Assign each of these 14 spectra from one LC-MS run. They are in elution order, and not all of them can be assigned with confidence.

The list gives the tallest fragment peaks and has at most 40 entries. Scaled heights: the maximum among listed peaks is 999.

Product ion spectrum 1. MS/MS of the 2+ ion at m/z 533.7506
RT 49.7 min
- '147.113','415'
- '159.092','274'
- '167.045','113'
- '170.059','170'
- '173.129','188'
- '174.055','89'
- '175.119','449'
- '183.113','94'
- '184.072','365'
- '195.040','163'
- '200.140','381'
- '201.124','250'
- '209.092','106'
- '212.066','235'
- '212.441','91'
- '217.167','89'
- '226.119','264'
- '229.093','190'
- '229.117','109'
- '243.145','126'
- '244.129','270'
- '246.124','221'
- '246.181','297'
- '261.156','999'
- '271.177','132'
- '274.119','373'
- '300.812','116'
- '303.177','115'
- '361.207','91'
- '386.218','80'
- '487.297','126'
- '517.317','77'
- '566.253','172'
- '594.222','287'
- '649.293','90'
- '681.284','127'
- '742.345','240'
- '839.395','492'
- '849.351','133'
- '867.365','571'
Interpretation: AKWDSW(+31.99)NK, 90%
Error: -1.2 ppm
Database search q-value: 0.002
Observed mass: 1065.487 Da
Ions assigned:
- '147.113','415' [y(1)]
- '159.092','274' [imm. W]
- '167.045','113' [?]
- '170.059','170' [?]
- '173.129','188' [?]
- '174.055','89' [?]
- '175.119','449' [?]
- '183.113','94' [b(2)-NH3]
- '184.072','365' [?]
- '195.040','163' [?]
- '200.140','381' [b(2)]
- '201.124','250' [?]
- '209.092','106' [?]
- '212.066','235' [?]
- '212.441','91' [?]
- '217.167','89' [?]
- '226.119','264' [?]
- '229.093','190' [?]
- '229.117','109' [?]
- '243.145','126' [y(2)-H2O]
- '244.129','270' [y(2)-NH3]
- '246.124','221' [?]
- '246.181','297' [?]
- '261.156','999' [y(2)]
- '271.177','132' [?]
- '274.119','373' [?]
- '300.812','116' [?]
- '303.177','115' [?]
- '361.207','91' [?]
- '386.218','80' [b(3)]
- '487.297','126' [?]
- '517.317','77' [?]
- '566.253','172' [y(4)]
- '594.222','287' [?]
- '649.293','90' [?]
- '681.284','127' [y(5)]
- '742.345','240' [?]
- '839.395','492' [?]
- '849.351','133' [y(6)-H2O]
- '867.365','571' [y(6)]

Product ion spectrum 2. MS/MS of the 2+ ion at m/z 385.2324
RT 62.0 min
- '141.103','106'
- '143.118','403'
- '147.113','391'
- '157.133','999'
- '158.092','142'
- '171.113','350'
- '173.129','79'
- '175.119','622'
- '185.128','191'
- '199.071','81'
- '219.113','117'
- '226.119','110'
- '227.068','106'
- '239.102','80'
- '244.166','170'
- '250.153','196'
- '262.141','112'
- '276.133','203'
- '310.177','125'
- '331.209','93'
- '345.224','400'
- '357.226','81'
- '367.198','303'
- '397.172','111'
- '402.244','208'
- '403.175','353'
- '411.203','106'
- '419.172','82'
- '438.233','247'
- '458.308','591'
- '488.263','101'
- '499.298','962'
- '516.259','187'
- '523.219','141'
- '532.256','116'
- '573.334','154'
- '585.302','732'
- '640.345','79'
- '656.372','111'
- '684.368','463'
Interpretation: LT(-18.01)DIGIR, 85%; anything else, 15%
Error: +1.1 ppm
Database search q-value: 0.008
Observed mass: 768.450 Da
Ions assigned:
- '141.103','106' [?]
- '143.118','403' [?]
- '147.113','391' [?]
- '157.133','999' [?]
- '158.092','142' [y(1)-NH3]
- '171.113','350' [?]
- '173.129','79' [?]
- '175.119','622' [y(1)]
- '185.128','191' [?]
- '199.071','81' [?]
- '219.113','117' [?]
- '226.119','110' [?]
- '227.068','106' [?]
- '239.102','80' [?]
- '244.166','170' [?]
- '250.153','196' [?]
- '262.141','112' [?]
- '276.133','203' [?]
- '310.177','125' [?]
- '331.209','93' [?]
- '345.224','400' [y(3)]
- '357.226','81' [?]
- '367.198','303' [?]
- '397.172','111' [?]
- '402.244','208' [?]
- '403.175','353' [?]
- '411.203','106' [?]
- '419.172','82' [?]
- '438.233','247' [?]
- '458.308','591' [y(4)]
- '488.263','101' [?]
- '499.298','962' [?]
- '516.259','187' [?]
- '523.219','141' [?]
- '532.256','116' [?]
- '573.334','154' [y(5)]
- '585.302','732' [?]
- '640.345','79' [?]
- '656.372','111' [y(6)]
- '684.368','463' [?]

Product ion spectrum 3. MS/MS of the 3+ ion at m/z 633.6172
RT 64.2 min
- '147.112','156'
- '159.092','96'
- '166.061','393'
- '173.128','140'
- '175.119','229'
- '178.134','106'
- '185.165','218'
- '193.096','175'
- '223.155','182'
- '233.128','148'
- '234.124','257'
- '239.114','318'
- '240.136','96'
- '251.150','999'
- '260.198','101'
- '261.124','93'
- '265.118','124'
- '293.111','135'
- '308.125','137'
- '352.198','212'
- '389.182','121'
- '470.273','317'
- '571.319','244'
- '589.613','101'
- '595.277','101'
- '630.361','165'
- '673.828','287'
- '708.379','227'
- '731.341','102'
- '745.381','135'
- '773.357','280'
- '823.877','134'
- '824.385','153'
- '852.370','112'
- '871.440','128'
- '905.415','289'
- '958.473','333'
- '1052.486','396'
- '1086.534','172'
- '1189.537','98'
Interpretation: SGYEDPYQSYHTPTPR isolated at M+1, 99%
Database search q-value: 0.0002
Source protein: Protein transport protein Sec16B (Sec16b, Q75N33)
Protein positions: 95-110
Species: Rattus norvegicus
Observed mass: 1897.830 Da (M+1 peak)
Ions assigned:
- '147.112','156' [?]
- '159.092','96' [?]
- '166.061','393' [?]
- '173.128','140' [?]
- '175.119','229' [y(1)]
- '178.134','106' [?]
- '185.165','218' [?]
- '193.096','175' [?]
- '223.155','182' [?]
- '233.128','148' [?]
- '234.124','257' [?]
- '239.114','318' [?]
- '240.136','96' [?]
- '251.150','999' [?]
- '260.198','101' [?]
- '261.124','93' [?]
- '265.118','124' [?]
- '293.111','135' [?]
- '308.125','137' [b(3)]
- '352.198','212' [?]
- '389.182','121' [int PYQ]
- '470.273','317' [y(4)]
- '571.319','244' [y(5)]
- '589.613','101' [?]
- '595.277','101' [?]
- '630.361','165' [?]
- '673.828','287' [y(11)++]
- '708.379','227' [y(6)]
- '731.341','102' [y(12)++]
- '745.381','135' [?]
- '773.357','280' [?]
- '823.877','134' [?]
- '824.385','153' [?]
- '852.370','112' [?]
- '871.440','128' [y(7)]
- '905.415','289' [?]
- '958.473','333' [y(8)]
- '1052.486','396' [?]
- '1086.534','172' [y(9)]
- '1189.537','98' [?]

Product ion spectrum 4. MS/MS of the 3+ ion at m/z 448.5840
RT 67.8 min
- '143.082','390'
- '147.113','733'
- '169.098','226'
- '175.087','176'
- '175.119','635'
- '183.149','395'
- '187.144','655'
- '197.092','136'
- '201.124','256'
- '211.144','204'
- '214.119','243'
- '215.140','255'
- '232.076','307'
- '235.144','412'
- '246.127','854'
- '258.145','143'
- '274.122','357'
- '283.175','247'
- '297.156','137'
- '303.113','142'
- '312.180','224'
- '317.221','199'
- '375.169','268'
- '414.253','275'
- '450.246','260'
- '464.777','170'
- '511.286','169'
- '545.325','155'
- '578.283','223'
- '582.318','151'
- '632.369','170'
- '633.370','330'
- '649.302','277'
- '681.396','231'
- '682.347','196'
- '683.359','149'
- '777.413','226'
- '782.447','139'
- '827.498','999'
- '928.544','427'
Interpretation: AAC(+57.02)LTPK(+57.02)LDAVK, 70%; anything else, 30%
Observed mass: 1342.730 Da
Ions assigned:
- '143.082','390' [b(2)]
- '147.113','733' [y(1)]
- '169.098','226' [?]
- '175.087','176' [?]
- '175.119','635' [?]
- '183.149','395' [?]
- '187.144','655' [?]
- '197.092','136' [?]
- '201.124','256' [?]
- '211.144','204' [?]
- '214.119','243' [?]
- '215.140','255' [?]
- '232.076','307' [?]
- '235.144','412' [?]
- '246.127','854' [?]
- '258.145','143' [?]
- '274.122','357' [?]
- '283.175','247' [?]
- '297.156','137' [?]
- '303.113','142' [b(3)]
- '312.180','224' [?]
- '317.221','199' [y(3)]
- '375.169','268' [int C(+57.02)LT]
- '414.253','275' [y(7)++]
- '450.246','260' [?]
- '464.777','170' [y(8)++]
- '511.286','169' [int PK(+57.02)LD]
- '545.325','155' [y(5)]
- '578.283','223' [?]
- '582.318','151' [?]
- '632.369','170' [?]
- '633.370','330' [?]
- '649.302','277' [?]
- '681.396','231' [int PK(+57.02)LDAV]
- '682.347','196' [?]
- '683.359','149' [?]
- '777.413','226' [?]
- '782.447','139' [?]
- '827.498','999' [y(7)]
- '928.544','427' [y(8)]

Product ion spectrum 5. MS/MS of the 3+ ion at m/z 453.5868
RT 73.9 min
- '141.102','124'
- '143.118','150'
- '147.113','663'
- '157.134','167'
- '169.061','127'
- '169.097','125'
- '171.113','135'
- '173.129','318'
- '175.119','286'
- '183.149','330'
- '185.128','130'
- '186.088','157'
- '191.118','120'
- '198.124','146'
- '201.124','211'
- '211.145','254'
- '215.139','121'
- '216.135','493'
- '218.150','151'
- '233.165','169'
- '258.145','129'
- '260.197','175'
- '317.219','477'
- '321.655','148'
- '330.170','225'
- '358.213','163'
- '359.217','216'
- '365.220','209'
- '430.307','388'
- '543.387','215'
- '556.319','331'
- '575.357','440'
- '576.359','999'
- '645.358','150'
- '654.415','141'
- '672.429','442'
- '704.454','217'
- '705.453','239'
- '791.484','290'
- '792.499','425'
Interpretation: GQK(+57.02)C(+57.02)GVEIIGLK, 70%; anything else, 30%
Observed mass: 1357.739 Da
Ions assigned:
- '141.102','124' [?]
- '143.118','150' [?]
- '147.113','663' [y(1)]
- '157.134','167' [?]
- '169.061','127' [b(2)-NH3]
- '169.097','125' [?]
- '171.113','135' [?]
- '173.129','318' [?]
- '175.119','286' [?]
- '183.149','330' [?]
- '185.128','130' [?]
- '186.088','157' [b(2)]
- '191.118','120' [?]
- '198.124','146' [?]
- '201.124','211' [?]
- '211.145','254' [?]
- '215.139','121' [?]
- '216.135','493' [?]
- '218.150','151' [?]
- '233.165','169' [?]
- '258.145','129' [?]
- '260.197','175' [y(2)]
- '317.219','477' [y(3)]
- '321.655','148' [?]
- '330.170','225' [?]
- '358.213','163' [?]
- '359.217','216' [?]
- '365.220','209' [?]
- '430.307','388' [y(4)]
- '543.387','215' [y(5)]
- '556.319','331' [?]
- '575.357','440' [?]
- '576.359','999' [?]
- '645.358','150' [?]
- '654.415','141' [y(6)-H2O]
- '672.429','442' [y(6)]
- '704.454','217' [?]
- '705.453','239' [?]
- '791.484','290' [?]
- '792.499','425' [?]

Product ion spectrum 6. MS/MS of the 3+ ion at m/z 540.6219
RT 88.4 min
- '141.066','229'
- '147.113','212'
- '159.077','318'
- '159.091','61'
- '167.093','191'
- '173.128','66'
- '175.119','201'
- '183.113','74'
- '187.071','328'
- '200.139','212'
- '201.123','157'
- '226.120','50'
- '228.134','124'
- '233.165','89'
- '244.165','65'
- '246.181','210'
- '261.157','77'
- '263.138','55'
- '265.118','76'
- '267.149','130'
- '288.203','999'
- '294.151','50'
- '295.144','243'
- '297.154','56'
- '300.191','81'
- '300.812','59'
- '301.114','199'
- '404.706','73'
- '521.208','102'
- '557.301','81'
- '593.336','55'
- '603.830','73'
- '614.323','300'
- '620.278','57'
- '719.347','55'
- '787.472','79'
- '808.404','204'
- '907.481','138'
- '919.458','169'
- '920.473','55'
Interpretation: GENLSLVVH(+57.02)GPGDIR, 75%; anything else, 25%
Observed mass: 1618.844 Da
Ions assigned:
- '141.066','229' [?]
- '147.113','212' [?]
- '159.077','318' [a(2)]
- '159.091','61' [?]
- '167.093','191' [?]
- '173.128','66' [int LS-CO]
- '175.119','201' [y(1)]
- '183.113','74' [int LS-H2O]
- '187.071','328' [b(2)]
- '200.139','212' [int NL-CO]
- '201.123','157' [int LS]
- '226.120','50' [?]
- '228.134','124' [int NL]
- '233.165','89' [?]
- '244.165','65' [?]
- '246.181','210' [?]
- '261.157','77' [?]
- '263.138','55' [?]
- '265.118','76' [?]
- '267.149','130' [?]
- '288.203','999' [y(2)]
- '294.151','50' [?]
- '295.144','243' [?]
- '297.154','56' [?]
- '300.191','81' [int SLV]
- '300.812','59' [?]
- '301.114','199' [b(3)]
- '404.706','73' [y(7)++]
- '521.208','102' [?]
- '557.301','81' [y(5)]
- '593.336','55' [?]
- '603.830','73' [y(11)++]
- '614.323','300' [?]
- '620.278','57' [?]
- '719.347','55' [?]
- '787.472','79' [?]
- '808.404','204' [y(7)]
- '907.481','138' [y(8)]
- '919.458','169' [?]
- '920.473','55' [?]

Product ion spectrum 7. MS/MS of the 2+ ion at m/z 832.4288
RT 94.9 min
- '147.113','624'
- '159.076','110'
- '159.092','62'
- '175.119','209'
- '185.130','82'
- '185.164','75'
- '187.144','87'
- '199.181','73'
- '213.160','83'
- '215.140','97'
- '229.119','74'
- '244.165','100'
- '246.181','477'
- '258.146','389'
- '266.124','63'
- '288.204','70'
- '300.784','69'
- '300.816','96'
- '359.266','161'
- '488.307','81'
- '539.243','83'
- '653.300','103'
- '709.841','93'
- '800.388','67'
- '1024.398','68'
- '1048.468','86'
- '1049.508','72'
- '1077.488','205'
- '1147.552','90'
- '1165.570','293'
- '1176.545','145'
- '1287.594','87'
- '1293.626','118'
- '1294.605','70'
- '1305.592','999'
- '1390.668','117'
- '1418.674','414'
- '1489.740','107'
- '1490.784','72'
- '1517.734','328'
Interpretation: TGVLQGGPESEVEIVK, carrying a sodium ion in place of a proton (+21.982 Da) at an undetermined site, 90%
Source protein: Pyruvate kinase PKLR (Pklr, P12928)
Protein positions: 164-179
Species: Rattus norvegicus
Observed mass: 1662.843 Da
Ions assigned:
- '147.113','624' [y(1)]
- '159.076','110' [b(2)]
- '159.092','62' [?]
- '175.119','209' [?]
- '185.130','82' [?]
- '185.164','75' [int VL-CO]
- '187.144','87' [?]
- '199.181','73' [?]
- '213.160','83' [int VL]
- '215.140','97' [?]
- '229.119','74' [int EV]
- '244.165','100' [?]
- '246.181','477' [y(2)]
- '258.146','389' [b(3)]
- '266.124','63' [?]
- '288.204','70' [?]
- '300.784','69' [?]
- '300.816','96' [?]
- '359.266','161' [y(3)]
- '488.307','81' [y(4)]
- '539.243','83' [?]
- '653.300','103' [?]
- '709.841','93' [?]
- '800.388','67' [?]
- '1024.398','68' [?]
- '1048.468','86' [?]
- '1049.508','72' [?]
- '1077.488','205' [b(11)]
- '1147.552','90' [y(11)-H2O]
- '1165.570','293' [y(11)]
- '1176.545','145' [b(12)]
- '1287.594','87' [?]
- '1293.626','118' [y(12)]
- '1294.605','70' [?]
- '1305.592','999' [b(13)]
- '1390.668','117' [?]
- '1418.674','414' [b(14)]
- '1489.740','107' [a(15)]
- '1490.784','72' [?]
- '1517.734','328' [b(15)]

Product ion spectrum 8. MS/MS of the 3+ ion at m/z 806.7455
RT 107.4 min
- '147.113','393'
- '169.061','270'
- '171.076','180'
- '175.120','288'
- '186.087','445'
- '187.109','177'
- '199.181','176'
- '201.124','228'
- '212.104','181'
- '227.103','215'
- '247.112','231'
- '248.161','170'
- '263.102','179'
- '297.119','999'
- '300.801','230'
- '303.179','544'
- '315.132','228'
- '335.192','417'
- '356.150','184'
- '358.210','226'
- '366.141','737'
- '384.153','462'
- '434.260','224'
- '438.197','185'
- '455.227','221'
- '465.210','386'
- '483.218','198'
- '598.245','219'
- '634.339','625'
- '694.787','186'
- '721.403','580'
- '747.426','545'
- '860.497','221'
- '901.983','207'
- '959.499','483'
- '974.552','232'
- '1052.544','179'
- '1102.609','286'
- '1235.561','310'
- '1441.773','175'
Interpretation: EGQSVDFVDPNKQNLIAEVSTK, 99%
Error: +3.0 ppm
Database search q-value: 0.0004
Source protein: Carbamoyl-phosphate synthase [ammonia], mitochondrial (Cps1, P07756)
Protein positions: 186-207
Species: Rattus norvegicus
Observed mass: 2417.215 Da
Ions assigned:
- '147.113','393' [y(1)]
- '169.061','270' [b(2)-H2O]
- '171.076','180' [?]
- '175.120','288' [?]
- '186.087','445' [int GQ]
- '187.109','177' [int SV]
- '199.181','176' [?]
- '201.124','228' [?]
- '212.104','181' [int PN]
- '227.103','215' [?]
- '247.112','231' [?]
- '248.161','170' [y(2)]
- '263.102','179' [int DF]
- '297.119','999' [b(3)-H2O]
- '300.801','230' [?]
- '303.179','544' [?]
- '315.132','228' [b(3)]
- '335.192','417' [y(3)]
- '356.150','184' [?]
- '358.210','226' [?]
- '366.141','737' [?]
- '384.153','462' [b(4)-H2O]
- '434.260','224' [y(4)]
- '438.197','185' [?]
- '455.227','221' [int DPNK]
- '465.210','386' [?]
- '483.218','198' [b(5)-H2O]
- '598.245','219' [b(6)-H2O]
- '634.339','625' [y(6)]
- '694.787','186' [?]
- '721.403','580' [y(13)++]
- '747.426','545' [y(7)]
- '860.497','221' [y(8)]
- '901.983','207' [y(16)++]
- '959.499','483' [y(17)++]
- '974.552','232' [y(9)]
- '1052.544','179' [y(19)++]
- '1102.609','286' [y(10)]
- '1235.561','310' [?]
- '1441.773','175' [?]

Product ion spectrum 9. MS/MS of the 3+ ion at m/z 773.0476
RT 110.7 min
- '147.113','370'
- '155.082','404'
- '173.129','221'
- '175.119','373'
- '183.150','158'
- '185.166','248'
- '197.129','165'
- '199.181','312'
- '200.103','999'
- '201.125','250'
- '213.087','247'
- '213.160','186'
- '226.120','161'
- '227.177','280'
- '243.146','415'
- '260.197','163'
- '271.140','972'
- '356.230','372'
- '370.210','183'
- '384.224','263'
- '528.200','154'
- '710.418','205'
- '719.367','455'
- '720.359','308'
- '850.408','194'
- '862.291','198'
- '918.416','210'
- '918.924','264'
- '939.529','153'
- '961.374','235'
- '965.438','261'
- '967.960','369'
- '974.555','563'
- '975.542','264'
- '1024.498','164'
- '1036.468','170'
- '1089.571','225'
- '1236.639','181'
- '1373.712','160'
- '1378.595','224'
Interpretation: LKPDIVC(+57.02)IPDEADMGTADSLR isolated at M+1, 90%
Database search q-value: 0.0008
Source protein: Translation initiation factor eIF2B subunit gamma (Eif2b3, P70541)
Protein positions: 71-91
Species: Rattus norvegicus
Observed mass: 2316.121 Da (M+1 peak)
Ions assigned:
- '147.113','370' [?]
- '155.082','404' [?]
- '173.129','221' [?]
- '175.119','373' [y(1)]
- '183.150','158' [?]
- '185.166','248' [?]
- '197.129','165' [?]
- '199.181','312' [?]
- '200.103','999' [?]
- '201.125','250' [?]
- '213.087','247' [?]
- '213.160','186' [?]
- '226.120','161' [?]
- '227.177','280' [?]
- '243.146','415' [?]
- '260.197','163' [?]
- '271.140','972' [?]
- '356.230','372' [?]
- '370.210','183' [?]
- '384.224','263' [?]
- '528.200','154' [?]
- '710.418','205' [?]
- '719.367','455' [y(7)]
- '720.359','308' [?]
- '850.408','194' [y(8)]
- '862.291','198' [?]
- '918.416','210' [?]
- '918.924','264' [?]
- '939.529','153' [b(8)]
- '961.374','235' [?]
- '965.438','261' [y(9)]
- '967.960','369' [?]
- '974.555','563' [?]
- '975.542','264' [?]
- '1024.498','164' [?]
- '1036.468','170' [y(10)]
- '1089.571','225' [?]
- '1236.639','181' [?]
- '1373.712','160' [?]
- '1378.595','224' [?]

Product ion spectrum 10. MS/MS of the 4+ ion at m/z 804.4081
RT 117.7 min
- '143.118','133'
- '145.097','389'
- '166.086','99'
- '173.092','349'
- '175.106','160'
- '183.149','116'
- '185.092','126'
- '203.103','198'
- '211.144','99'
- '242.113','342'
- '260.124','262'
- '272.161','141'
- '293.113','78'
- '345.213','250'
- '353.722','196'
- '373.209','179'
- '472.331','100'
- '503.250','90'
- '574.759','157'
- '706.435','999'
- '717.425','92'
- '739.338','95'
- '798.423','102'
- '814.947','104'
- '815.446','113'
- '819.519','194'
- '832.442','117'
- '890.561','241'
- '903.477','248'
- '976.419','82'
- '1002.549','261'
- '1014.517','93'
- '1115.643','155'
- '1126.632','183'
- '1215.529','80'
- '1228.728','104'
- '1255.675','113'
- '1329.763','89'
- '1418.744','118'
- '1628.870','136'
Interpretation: TAVIDHHN(-17.03)YDVSDLGQHTLIVADTENLLK, 25%; TAVIDHHNYDVSDLGQ(-17.03)HTLIVADTENLLK, 10%; anything else, 65%
The peaks do not settle the modification site.
Observed mass: 3213.603 Da
Ions assigned for the leading candidate:
- '143.118','133' [?]
- '145.097','389' [a(2)]
- '166.086','99' [?]
- '173.092','349' [b(2)]
- '175.106','160' [?]
- '183.149','116' [?]
- '185.092','126' [?]
- '203.103','198' [?]
- '211.144','99' [?]
- '242.113','342' [?]
- '260.124','262' [?]
- '272.161','141' [b(3)]
- '293.113','78' [?]
- '345.213','250' [?]
- '353.722','196' [?]
- '373.209','179' [?]
- '472.331','100' [?]
- '503.250','90' [?]
- '574.759','157' [?]
- '706.435','999' [?]
- '717.425','92' [y(6)]
- '739.338','95' [?]
- '798.423','102' [?]
- '814.947','104' [?]
- '815.446','113' [?]
- '819.519','194' [?]
- '832.442','117' [y(7)]
- '890.561','241' [?]
- '903.477','248' [y(8)]
- '976.419','82' [?]
- '1002.549','261' [y(9)]
- '1014.517','93' [?]
- '1115.643','155' [y(10)]
- '1126.632','183' [?]
- '1215.529','80' [?]
- '1228.728','104' [y(11)]
- '1255.675','113' [?]
- '1329.763','89' [y(12)]
- '1418.744','118' [?]
- '1628.870','136' [?]

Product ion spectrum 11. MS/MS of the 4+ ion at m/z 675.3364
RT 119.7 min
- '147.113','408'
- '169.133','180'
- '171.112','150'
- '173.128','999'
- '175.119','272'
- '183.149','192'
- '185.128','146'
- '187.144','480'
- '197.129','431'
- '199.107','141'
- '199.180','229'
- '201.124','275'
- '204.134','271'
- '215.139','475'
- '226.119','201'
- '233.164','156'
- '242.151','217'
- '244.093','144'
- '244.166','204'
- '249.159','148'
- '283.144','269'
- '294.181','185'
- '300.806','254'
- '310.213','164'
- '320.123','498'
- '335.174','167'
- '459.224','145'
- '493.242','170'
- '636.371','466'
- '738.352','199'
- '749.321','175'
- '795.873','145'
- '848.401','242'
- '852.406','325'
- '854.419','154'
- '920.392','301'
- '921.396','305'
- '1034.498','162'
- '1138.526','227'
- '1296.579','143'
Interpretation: TVQEHYQDFNKN(+0.98)SIQDITGALFK isolated at M+1, 20%; TVQEHYQDFN(+0.98)KNSIQDITGALFK isolated at M+1, 20%; TVQEHYQDFNKNSIQ(+0.98)DITGALFK isolated at M+1, 10%; anything else, 50%
Observed mass: 2697.316 Da (M+1 peak)
Ions assigned for the leading candidate:
- '147.113','408' [y(1)]
- '169.133','180' [?]
- '171.112','150' [?]
- '173.128','999' [a(2)]
- '175.119','272' [?]
- '183.149','192' [?]
- '185.128','146' [?]
- '187.144','480' [?]
- '197.129','431' [?]
- '199.107','141' [?]
- '199.180','229' [?]
- '201.124','275' [b(2)]
- '204.134','271' [y(3)++]
- '215.139','475' [?]
- '226.119','201' [?]
- '233.164','156' [?]
- '242.151','217' [int GAL]
- '244.093','144' [?]
- '244.166','204' [?]
- '249.159','148' [?]
- '283.144','269' [?]
- '294.181','185' [y(2)]
- '300.806','254' [?]
- '310.213','164' [?]
- '320.123','498' [?]
- '335.174','167' [?]
- '459.224','145' [?]
- '493.242','170' [?]
- '636.371','466' [y(6)]
- '738.352','199' [?]
- '749.321','175' [?]
- '795.873','145' [?]
- '848.401','242' [?]
- '852.406','325' [?]
- '854.419','154' [?]
- '920.392','301' [?]
- '921.396','305' [?]
- '1034.498','162' [?]
- '1138.526','227' [?]
- '1296.579','143' [?]

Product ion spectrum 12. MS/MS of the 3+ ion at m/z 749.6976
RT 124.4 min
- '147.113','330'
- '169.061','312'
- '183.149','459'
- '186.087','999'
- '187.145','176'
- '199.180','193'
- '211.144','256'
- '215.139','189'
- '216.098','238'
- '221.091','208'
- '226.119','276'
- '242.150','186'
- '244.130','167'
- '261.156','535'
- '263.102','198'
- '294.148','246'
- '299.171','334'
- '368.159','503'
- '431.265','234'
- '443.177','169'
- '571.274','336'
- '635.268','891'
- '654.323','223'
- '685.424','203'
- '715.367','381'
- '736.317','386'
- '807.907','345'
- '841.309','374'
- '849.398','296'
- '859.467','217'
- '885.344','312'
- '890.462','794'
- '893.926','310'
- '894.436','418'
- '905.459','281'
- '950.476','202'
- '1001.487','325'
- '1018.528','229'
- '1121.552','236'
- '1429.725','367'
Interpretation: IKENFQVFDFELTPEDM(+15.99)K isolated at M+1, 90%
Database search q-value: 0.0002
Observed mass: 2246.071 Da (M+1 peak)
Ions assigned:
- '147.113','330' [y(1)]
- '169.061','312' [?]
- '183.149','459' [?]
- '186.087','999' [?]
- '187.145','176' [?]
- '199.180','193' [?]
- '211.144','256' [?]
- '215.139','189' [?]
- '216.098','238' [?]
- '221.091','208' [?]
- '226.119','276' [?]
- '242.150','186' [?]
- '244.130','167' [?]
- '261.156','535' [?]
- '263.102','198' [?]
- '294.148','246' [y(2)]
- '299.171','334' [?]
- '368.159','503' [?]
- '431.265','234' [?]
- '443.177','169' [?]
- '571.274','336' [y(5)-CH4SO]
- '635.268','891' [y(5)]
- '654.323','223' [?]
- '685.424','203' [?]
- '715.367','381' [?]
- '736.317','386' [y(6)]
- '807.907','345' [?]
- '841.309','374' [?]
- '849.398','296' [y(7)]
- '859.467','217' [b(7)]
- '885.344','312' [?]
- '890.462','794' [?]
- '893.926','310' [?]
- '894.436','418' [?]
- '905.459','281' [?]
- '950.476','202' [?]
- '1001.487','325' [?]
- '1018.528','229' [?]
- '1121.552','236' [b(9)]
- '1429.725','367' [?]

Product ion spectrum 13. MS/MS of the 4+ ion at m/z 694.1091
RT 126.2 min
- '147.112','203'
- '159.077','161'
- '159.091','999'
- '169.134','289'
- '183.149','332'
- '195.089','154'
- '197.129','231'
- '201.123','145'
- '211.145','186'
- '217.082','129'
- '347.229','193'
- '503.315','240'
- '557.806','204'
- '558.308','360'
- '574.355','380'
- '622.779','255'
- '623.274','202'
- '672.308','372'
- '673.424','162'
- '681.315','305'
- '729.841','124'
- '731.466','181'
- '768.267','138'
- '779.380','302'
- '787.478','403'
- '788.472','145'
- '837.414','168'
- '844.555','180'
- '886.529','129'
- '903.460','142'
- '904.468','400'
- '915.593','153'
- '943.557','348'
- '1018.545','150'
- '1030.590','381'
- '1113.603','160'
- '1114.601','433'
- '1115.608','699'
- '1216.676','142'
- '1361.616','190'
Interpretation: HGWVLGEHGDSSVPVWSGVNVAGVSLK, 99%
Error: +3.2 ppm
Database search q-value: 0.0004
Observed mass: 2772.407 Da
Ions assigned:
- '147.112','203' [y(1)]
- '159.077','161' [?]
- '159.091','999' [imm. W]
- '169.134','289' [int VP-CO]
- '183.149','332' [?]
- '195.089','154' [b(2)]
- '197.129','231' [int VP]
- '201.123','145' [int SL]
- '211.145','186' [?]
- '217.082','129' [?]
- '347.229','193' [y(3)]
- '503.315','240' [y(5)]
- '557.806','204' [?]
- '558.308','360' [?]
- '574.355','380' [y(6)]
- '622.779','255' [b(12)-H2O++]
- '623.274','202' [?]
- '672.308','372' [b(13)-H2O++]
- '673.424','162' [y(7)]
- '681.315','305' [b(13)++]
- '729.841','124' [b(14)++]
- '731.466','181' [?]
- '768.267','138' [?]
- '779.380','302' [b(7)]
- '787.478','403' [?]
- '788.472','145' [?]
- '837.414','168' [?]
- '844.555','180' [?]
- '886.529','129' [y(9)]
- '903.460','142' [?]
- '904.468','400' [?]
- '915.593','153' [?]
- '943.557','348' [y(10)]
- '1018.545','150' [?]
- '1030.590','381' [y(11)]
- '1113.603','160' [?]
- '1114.601','433' [?]
- '1115.608','699' [?]
- '1216.676','142' [y(12)]
- '1361.616','190' [b(13)]

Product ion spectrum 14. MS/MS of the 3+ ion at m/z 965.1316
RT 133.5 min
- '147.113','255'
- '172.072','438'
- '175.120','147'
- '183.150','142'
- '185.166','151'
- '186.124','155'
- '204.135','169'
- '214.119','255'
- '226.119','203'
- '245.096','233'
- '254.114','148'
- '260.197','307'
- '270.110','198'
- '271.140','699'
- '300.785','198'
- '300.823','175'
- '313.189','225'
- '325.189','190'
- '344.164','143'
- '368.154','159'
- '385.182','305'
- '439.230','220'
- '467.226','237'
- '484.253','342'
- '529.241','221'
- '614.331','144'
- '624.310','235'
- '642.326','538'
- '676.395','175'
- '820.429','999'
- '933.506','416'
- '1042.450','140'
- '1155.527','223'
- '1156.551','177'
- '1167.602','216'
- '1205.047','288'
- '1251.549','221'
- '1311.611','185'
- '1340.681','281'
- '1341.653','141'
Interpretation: NGVNVVSGPVFDFDYDGRYDSSEILK isolated at M+1, 90%
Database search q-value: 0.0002
Source protein: Ectonucleotide pyrophosphatase/phosphodiesterase family member 1 (Enpp1, Q924C3)
Protein positions: 770-795
Species: Rattus norvegicus
Observed mass: 2892.373 Da (M+1 peak)
Ions assigned:
- '147.113','255' [y(1)]
- '172.072','438' [b(2)]
- '175.120','147' [?]
- '183.150','142' [?]
- '185.166','151' [?]
- '186.124','155' [int VN-CO]
- '204.135','169' [?]
- '214.119','255' [int VN]
- '226.119','203' [?]
- '245.096','233' [?]
- '254.114','148' [b(3)-NH3]
- '260.197','307' [y(2)]
- '270.110','198' [?]
- '271.140','699' [b(3)]
- '300.785','198' [?]
- '300.823','175' [?]
- '313.189','225' [int VNV]
- '325.189','190' [?]
- '344.164','143' [?]
- '368.154','159' [b(4)-NH3]
- '385.182','305' [b(4)]
- '439.230','220' [?]
- '467.226','237' [b(5)-NH3]
- '484.253','342' [b(5)]
- '529.241','221' [?]
- '614.331','144' [?]
- '624.310','235' [?]
- '642.326','538' [?]
- '676.395','175' [y(6)]
- '820.429','999' [?]
- '933.506','416' [?]
- '1042.450','140' [?]
- '1155.527','223' [y(20)++]
- '1156.551','177' [?]
- '1167.602','216' [y(10)]
- '1205.047','288' [?]
- '1251.549','221' [b(23)-H2O++]
- '1311.611','185' [y(23)++]
- '1340.681','281' [?]
- '1341.653','141' [?]

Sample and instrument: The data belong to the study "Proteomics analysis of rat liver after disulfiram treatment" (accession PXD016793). The sample is from Rattus norvegicus. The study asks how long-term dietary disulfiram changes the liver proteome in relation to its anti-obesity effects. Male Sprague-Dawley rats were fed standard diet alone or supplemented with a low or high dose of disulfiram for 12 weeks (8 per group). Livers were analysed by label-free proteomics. The proteins had been digested by trypsin. Spectra were recorded on Q Exactive using HCD fragmentation.